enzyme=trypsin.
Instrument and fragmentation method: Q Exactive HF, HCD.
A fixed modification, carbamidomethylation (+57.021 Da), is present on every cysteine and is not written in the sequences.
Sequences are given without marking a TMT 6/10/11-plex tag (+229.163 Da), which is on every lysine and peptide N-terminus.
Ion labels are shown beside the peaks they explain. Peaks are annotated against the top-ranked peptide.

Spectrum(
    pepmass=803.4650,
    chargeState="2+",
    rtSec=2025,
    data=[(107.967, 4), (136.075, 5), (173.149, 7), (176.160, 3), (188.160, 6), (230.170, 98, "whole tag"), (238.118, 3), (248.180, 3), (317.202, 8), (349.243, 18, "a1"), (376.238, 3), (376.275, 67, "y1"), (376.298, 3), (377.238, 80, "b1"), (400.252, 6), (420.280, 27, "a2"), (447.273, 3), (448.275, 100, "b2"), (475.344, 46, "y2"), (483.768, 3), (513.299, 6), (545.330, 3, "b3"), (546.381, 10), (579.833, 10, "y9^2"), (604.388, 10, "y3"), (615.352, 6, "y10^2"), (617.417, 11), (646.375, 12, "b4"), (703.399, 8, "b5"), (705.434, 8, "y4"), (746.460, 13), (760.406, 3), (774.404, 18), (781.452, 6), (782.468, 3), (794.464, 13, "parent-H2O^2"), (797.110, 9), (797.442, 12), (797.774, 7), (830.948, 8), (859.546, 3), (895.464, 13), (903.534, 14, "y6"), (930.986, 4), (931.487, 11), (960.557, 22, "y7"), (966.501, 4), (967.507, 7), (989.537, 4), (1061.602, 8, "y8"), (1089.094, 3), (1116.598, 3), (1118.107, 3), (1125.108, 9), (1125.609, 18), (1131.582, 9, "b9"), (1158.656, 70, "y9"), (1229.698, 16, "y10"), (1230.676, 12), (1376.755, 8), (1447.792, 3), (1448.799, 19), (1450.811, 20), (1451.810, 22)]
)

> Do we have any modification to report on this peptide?
No.

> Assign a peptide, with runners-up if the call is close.
1) FAPTGPTTEVK - almost certain, 99%